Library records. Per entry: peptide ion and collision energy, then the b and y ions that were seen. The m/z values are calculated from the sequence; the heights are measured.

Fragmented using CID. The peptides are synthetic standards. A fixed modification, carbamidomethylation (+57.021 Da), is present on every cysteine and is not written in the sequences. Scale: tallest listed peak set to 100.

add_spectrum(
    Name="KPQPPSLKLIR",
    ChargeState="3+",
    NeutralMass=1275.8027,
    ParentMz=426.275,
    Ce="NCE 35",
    mz=[574.861, 462.305, 401.287, 923.604, 226.137, 226.155, 529.382, 748.435, 288.203, 265.195, 635.351, 495.311, 354.214, 321.737, 175.119, 826.551, 413.779, 365.253, 642.466, 551.853, 451.266, 729.498, 526.335, 201.147, 548.319, 438.769, 318.179, 876.530, 274.663, 374.721, 1051.662, 144.605],
    rel_int=[100.00, 68.55, 47.75, 28.37, 26.39, 26.39, 18.19, 14.64, 9.38, 7.01, 6.68, 5.62, 5.12, 5.10, 4.68, 3.70, 3.60, 3.38, 2.69, 2.38, 2.17, 2.05, 1.74, 1.59, 0.98, 0.97, 0.89, 0.83, 0.65, 0.59, 0.06, 0.02],
    label=["y(10)^2+", "y(8)^2+", "y(3)", "y(8)", "b(4)^2+", "b(2)", "y(4)", "b(7)", "y(2)", "y(4)^2+", "b(6)", "b(9)^2+", "b(3)", "y(5)^2+", "y(1)", "y(7)", "y(7)^2+", "y(6)^2+", "y(5)", "b(10)^2+", "b(4)", "y(6)", "y(9)^2+", "y(3)^2+", "b(5)", "b(8)^2+", "b(6)^2+", "b(8)", "b(5)^2+", "b(7)^2+", "y(9)", "y(2)^2+"]
)

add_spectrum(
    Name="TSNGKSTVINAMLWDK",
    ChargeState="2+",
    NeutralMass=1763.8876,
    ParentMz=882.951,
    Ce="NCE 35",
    mz=[488.246, 1503.762, 1277.656, 775.394, 990.508, 545.292, 1204.599, 1073.559, 262.140, 752.385, 537.283, 1618.789, 809.898, 659.345, 1190.624, 692.344, 703.379, 575.278, 448.219, 602.803, 639.332, 763.381, 832.427, 676.326, 1089.576, 1405.751, 1317.683, 561.303, 388.201, 1002.521, 360.151],
    rel_int=[100.00, 86.87, 75.15, 73.10, 44.19, 38.11, 20.83, 19.96, 19.52, 19.07, 14.20, 13.28, 12.98, 8.63, 7.51, 7.18, 6.93, 5.44, 4.12, 4.10, 3.74, 3.67, 3.61, 3.43, 3.35, 2.87, 2.19, 1.94, 1.88, 1.62, 1.50],
    label=["b(5)", "b(14)", "y(11)", "b(8)", "y(8)", "y(9)^2+", "b(12)", "b(11)", "y(2)", "b(14)^2+", "b(11)^2+", "b(15)", "b(15)^2+", "b(13)^2+", "y(10)", "y(5)", "y(12)^2+", "b(6)", "y(3)", "b(12)^2+", "y(11)^2+", "y(6)", "y(15)^2+", "b(7)", "y(9)", "y(12)", "b(13)", "y(4)", "b(8)^2+", "b(10)", "b(4)"]
)

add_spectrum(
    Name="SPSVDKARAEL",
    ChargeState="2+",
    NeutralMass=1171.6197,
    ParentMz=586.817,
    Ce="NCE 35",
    mz=[494.775, 521.270, 802.442, 486.219, 687.415, 543.301, 559.320, 901.510, 988.542, 488.283, 451.259, 421.230, 456.749, 185.092, 401.725, 272.124, 841.453, 371.193, 344.211, 343.179, 685.352, 614.314, 912.490, 332.182, 1041.532, 261.145, 1085.595, 280.164],
    rel_int=[100.00, 96.09, 84.86, 80.03, 66.85, 63.77, 59.03, 35.23, 30.52, 21.00, 16.31, 14.99, 14.20, 9.31, 8.31, 7.64, 7.26, 6.70, 6.39, 6.23, 6.19, 5.84, 4.77, 1.75, 0.95, 0.76, 0.63, 0.15],
    label=["y(9)^2+", "b(10)^2+", "y(7)", "b(5)", "y(6)", "y(10)^2+", "y(5)", "y(8)", "y(9)", "y(4)", "y(8)^2+", "b(8)^2+", "b(9)^2+", "b(2)", "y(7)^2+", "b(3)", "b(8)", "b(4)", "y(6)^2+", "b(7)^2+", "b(7)", "b(6)", "b(9)", "y(3)", "b(10)", "y(2)", "y(10)", "y(5)^2+"]
)

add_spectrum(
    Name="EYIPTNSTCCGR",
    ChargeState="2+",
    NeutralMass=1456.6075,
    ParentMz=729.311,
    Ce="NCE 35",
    mz=[526.716, 1052.425, 583.258, 293.113, 406.197, 740.281, 653.249, 718.341, 854.324, 552.202, 604.298, 1165.509, 955.372, 392.171, 906.420, 805.373, 1283.503, 503.250, 1226.482, 1066.451, 232.140, 478.190, 1328.572],
    rel_int=[100.00, 71.39, 19.24, 13.31, 8.87, 4.33, 4.20, 3.91, 3.11, 2.73, 1.70, 1.38, 1.25, 1.15, 0.95, 0.69, 0.62, 0.53, 0.36, 0.36, 0.26, 0.23, 0.22],
    label=["y(9)^2+", "y(9)", "y(10)^2+", "b(2)", "b(3)", "y(6)", "y(5)", "b(6)", "y(7)", "y(4)", "b(5)", "y(10)", "y(8)", "y(3)", "b(8)", "b(7)", "b(11)", "b(4)", "b(10)", "b(9)", "y(2)", "y(8)^2+", "y(11)"]
)

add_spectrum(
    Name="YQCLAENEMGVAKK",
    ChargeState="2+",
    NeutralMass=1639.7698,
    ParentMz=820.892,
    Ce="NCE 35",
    mz=[1076.541, 675.331, 1349.655, 1005.503, 876.461, 1189.625, 452.160, 633.375, 292.129, 346.245, 502.335, 762.418, 739.361, 1295.539, 765.324, 1008.409, 275.208, 636.281, 747.839, 1366.577, 565.244, 1494.672, 503.255, 445.313, 1196.471, 1139.450, 879.367, 538.774, 595.316, 1477.714],
    rel_int=[100.00, 99.12, 73.19, 59.57, 49.76, 46.63, 27.25, 22.02, 18.16, 16.09, 15.53, 15.19, 13.94, 12.70, 10.52, 10.13, 9.55, 9.09, 7.98, 7.18, 7.09, 6.98, 4.19, 3.87, 3.87, 3.20, 2.75, 2.19, 0.67, 0.58],
    label=["y(10)", "y(12)^2+", "y(12)", "y(9)", "y(8)", "y(11)", "b(3)", "y(6)", "b(2)", "y(3)", "y(5)", "y(7)", "y(13)^2+", "b(11)", "b(6)", "b(8)", "y(2)", "b(5)", "b(13)^2+", "b(12)", "b(4)", "b(13)", "y(9)^2+", "y(4)", "b(10)", "b(9)", "b(7)", "y(10)^2+", "y(11)^2+", "y(13)"]
)

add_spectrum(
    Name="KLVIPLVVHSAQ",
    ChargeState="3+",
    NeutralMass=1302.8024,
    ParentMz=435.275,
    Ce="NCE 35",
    mz=[579.374, 541.273, 640.341, 664.476, 425.743, 551.392, 320.674, 454.339, 382.276, 276.199, 147.076, 332.741, 588.361, 763.544, 442.204, 543.855, 377.216, 271.140, 242.186, 753.425, 305.146, 341.255, 531.819, 482.285, 850.478, 218.114, 171.131, 862.612, 221.606, 963.562, 431.810],
    rel_int=[100.00, 77.64, 74.80, 67.92, 48.32, 47.34, 37.18, 36.72, 34.01, 31.15, 17.37, 14.77, 9.52, 6.74, 6.68, 6.50, 6.16, 5.80, 5.31, 5.03, 3.35, 2.30, 2.20, 2.04, 1.24, 1.00, 0.86, 0.34, 0.23, 0.16, 0.02],
    label=["b(11)^2+", "y(5)", "y(6)", "b(6)", "y(8)^2+", "b(5)", "y(6)^2+", "b(4)", "b(7)^2+", "b(5)^2+", "y(1)", "b(6)^2+", "y(11)^2+", "b(7)", "y(4)", "b(10)^2+", "y(7)^2+", "y(5)^2+", "b(2)", "y(7)", "y(3)", "b(3)", "y(10)^2+", "y(9)^2+", "y(8)", "y(2)", "b(3)^2+", "b(8)", "y(4)^2+", "y(9)", "b(8)^2+"]
)

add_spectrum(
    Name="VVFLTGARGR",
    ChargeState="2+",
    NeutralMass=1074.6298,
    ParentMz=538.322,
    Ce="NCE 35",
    mz=[439.254, 516.300, 488.788, 617.348, 617.366, 346.213, 199.144, 877.500, 730.432, 901.525, 175.119, 844.504, 459.279, 459.297, 232.140, 309.178, 560.344, 388.242, 688.403, 258.654, 976.569, 451.266],
    rel_int=[100.00, 60.60, 36.77, 35.03, 35.03, 31.01, 23.95, 22.97, 17.09, 16.70, 14.29, 13.43, 10.46, 10.46, 8.75, 5.95, 3.74, 3.58, 3.15, 2.02, 1.36, 0.74],
    label=["y(8)^2+", "y(5)", "y(9)^2+", "y(6)", "b(6)", "b(3)", "b(2)", "y(8)", "y(7)", "b(9)", "y(1)", "b(8)", "y(4)", "b(4)", "y(2)", "y(6)^2+", "b(5)", "y(3)", "b(7)", "y(5)^2+", "y(9)", "b(9)^2+"]
)